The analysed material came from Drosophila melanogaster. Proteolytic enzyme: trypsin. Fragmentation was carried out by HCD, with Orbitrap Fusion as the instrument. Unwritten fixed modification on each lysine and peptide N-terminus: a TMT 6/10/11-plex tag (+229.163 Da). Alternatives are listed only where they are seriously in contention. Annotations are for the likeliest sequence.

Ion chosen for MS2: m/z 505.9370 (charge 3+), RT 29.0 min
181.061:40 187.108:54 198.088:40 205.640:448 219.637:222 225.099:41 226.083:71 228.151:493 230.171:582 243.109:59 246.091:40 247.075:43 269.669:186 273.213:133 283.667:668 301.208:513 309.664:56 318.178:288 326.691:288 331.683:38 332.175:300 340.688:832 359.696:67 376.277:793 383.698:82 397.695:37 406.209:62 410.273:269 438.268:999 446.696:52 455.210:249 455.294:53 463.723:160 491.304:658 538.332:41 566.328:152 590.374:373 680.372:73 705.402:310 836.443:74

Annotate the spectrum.
y(1) (376.277), y(2) (491.304), y(3) (590.374), y(4) (705.402), y(5) (836.443), b(1) (301.208), b(2) (438.268), b(2)++ (219.637), b(3) (566.328), b(3)++ (283.667), b(4) (680.372), b(4)++ (340.688), b(5)++ (406.209), b(6)++ (463.723), b(4)-H2O++ (331.683), b(4)-NH3++ (332.175), b(5)-NH3++ (397.695), b(6)-NH3++ (455.210), a(1) (273.213), a(2) (410.273), a(3) (538.332), internal-QN (243.109), internal-NM (246.091), internal-MD (247.075), cleaved tag (230.171)

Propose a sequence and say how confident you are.
AHQNMDVDK
ID confidence: almost certain

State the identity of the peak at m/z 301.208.
The signal at m/z 301.208 is annotated b(1): the first residue (A), charge 1+.

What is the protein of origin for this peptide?
Charged multivesicular body protein 4 (shrb, Q8T0Q4), residues 115 to 123.